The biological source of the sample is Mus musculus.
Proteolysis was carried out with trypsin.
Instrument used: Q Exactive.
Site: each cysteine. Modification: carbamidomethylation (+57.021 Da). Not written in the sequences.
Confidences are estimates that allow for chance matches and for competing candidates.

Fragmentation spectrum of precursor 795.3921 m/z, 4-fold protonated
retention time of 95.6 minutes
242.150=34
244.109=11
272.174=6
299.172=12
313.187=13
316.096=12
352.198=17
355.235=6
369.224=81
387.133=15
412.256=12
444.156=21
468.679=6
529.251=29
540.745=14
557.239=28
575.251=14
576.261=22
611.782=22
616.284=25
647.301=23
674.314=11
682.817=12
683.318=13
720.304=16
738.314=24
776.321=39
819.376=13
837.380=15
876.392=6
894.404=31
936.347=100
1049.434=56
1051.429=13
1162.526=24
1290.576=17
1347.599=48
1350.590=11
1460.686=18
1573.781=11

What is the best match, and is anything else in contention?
{"EM[+15.9949]GAGLYVGWAAAALQLLGGALLCCSCPPR": 0.99}

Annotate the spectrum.
242.15 int LQ, 244.11 int GW, 272.17 y2, 299.17 int GAGL, 313.19 int ALQ, 316.10 b3-H2O, 352.20 y3-NH3, 355.24 int LQL, 369.22 y3, 387.13 b4-H2O, 412.26 int QLLG, 444.16 b5-H2O, 468.68 y7++, 529.25 y4, 557.24 b6-H2O, 575.25 b6, 616.28 y5, 674.31 b7-CH4SO, 720.30 b7-H2O, 738.31 b7, 776.32 y6, 819.38 b8-H2O, 837.38 b8, 876.39 b9-H2O, 894.40 b9, 936.35 y7, 1049.43 y8, 1162.53 y9, 1290.58 y11, 1347.60 y12, 1460.69 y13, 1573.78 y14

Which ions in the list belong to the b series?
b6, b7, b8 and b9.

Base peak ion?
Assignment for m/z 936.347: y7, i.e. the last 7 residues (CCSCPPR), charge 1+.

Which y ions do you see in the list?
y2, y3, y4, y5, y6, y7, y8, y9, y11, y12, y13 and y14.